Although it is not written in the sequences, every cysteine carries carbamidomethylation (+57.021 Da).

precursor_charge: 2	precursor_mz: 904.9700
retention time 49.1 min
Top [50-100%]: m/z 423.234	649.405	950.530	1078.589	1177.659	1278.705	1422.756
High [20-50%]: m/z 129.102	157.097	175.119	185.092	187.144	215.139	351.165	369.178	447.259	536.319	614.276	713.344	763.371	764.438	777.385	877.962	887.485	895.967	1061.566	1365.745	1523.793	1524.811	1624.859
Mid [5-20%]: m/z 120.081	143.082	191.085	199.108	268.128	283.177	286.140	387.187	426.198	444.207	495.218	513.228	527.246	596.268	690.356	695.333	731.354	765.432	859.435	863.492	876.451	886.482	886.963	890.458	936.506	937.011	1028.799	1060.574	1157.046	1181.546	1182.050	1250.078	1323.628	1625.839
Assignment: SPTTGSTVQSVDLIFTR, 0.99
Precursor error: -3.4 ppm | Share of listed intensity explained: 64% | Source protein: RWD domain-containing protein 2B (RWDD2B, P57060) | Order not shown by the fragments: S1-P2, F15-T16
Fragment matches:
120.081 imm. F
157.097 a2+
175.119 y1+
185.092 b2+
199.108 internal PT
268.128 b3-H2O+
286.140 b3+
369.178 b4-H2O+
387.187 b4+
423.234 y3+
426.198 b5-H2O+
444.207 b5+
513.228 b6-H2O+
536.319 y4+
614.276 b7-H2O+
649.405 y5+
713.344 b8-H2O+
731.354 b8+
764.438 y6+
863.492 y7+
895.967 precursor-H2O++
950.530 y8+
1060.574 y9-H2O+
1061.566 y9-NH3+
1078.589 y9+
1177.659 y10+
1278.705 y11+
1365.745 y12+
1422.756 y13+
1523.793 y14+
1624.859 y15+

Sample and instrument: Organism(s): Homo sapiens. Acquired with HCD fragmentation.